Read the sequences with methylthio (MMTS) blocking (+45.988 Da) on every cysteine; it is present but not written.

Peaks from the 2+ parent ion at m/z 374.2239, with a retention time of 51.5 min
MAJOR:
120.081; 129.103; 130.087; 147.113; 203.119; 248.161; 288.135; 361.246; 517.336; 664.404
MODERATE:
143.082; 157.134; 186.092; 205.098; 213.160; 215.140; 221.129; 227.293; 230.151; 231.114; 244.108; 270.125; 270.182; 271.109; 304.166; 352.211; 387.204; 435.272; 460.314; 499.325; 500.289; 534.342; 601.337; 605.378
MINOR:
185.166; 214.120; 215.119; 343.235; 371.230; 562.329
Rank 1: T[Dehydrated]FGVLTK, 0.90
Mods: dehydration on T1
Elemental formula: C36H58N8O9
Precursor mass error: +0.8 ppm
Intensity explained: 80%
Bonds covered: 6 of 6
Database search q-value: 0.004
Measured neutral mass: 746.433 Da
Order taken from the database: none
Peak annotations: 120.081 [imm(F)], 129.103 [y1-H2O], 130.087 [y1-NH3], 147.113 [y1], 185.166 [internal-VL-CO], 203.119 [a2], 205.098 [internal-FG], 213.160 [internal-VL], 215.140 [internal-LT], 230.151 [y2-H2O], 231.114 [b2], 248.161 [y2], 270.125 [b3-H2O], 270.182 [internal-GVL], 288.135 [b3], 304.166 [internal-FGV], 343.235 [y3-H2O], 361.246 [y3], 371.230 [internal-GVLT], 387.204 [b4], 460.314 [y4], 499.325 [y5-H2O], 500.289 [b5], 517.336 [y5], 601.337 [b6], 664.404 [y6]

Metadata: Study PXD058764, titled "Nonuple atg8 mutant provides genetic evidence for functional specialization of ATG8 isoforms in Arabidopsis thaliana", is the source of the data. This one is from Arabidopsis thaliana. Digestion: trypsin. Instrument: Orbitrap Exploris 480, HCD.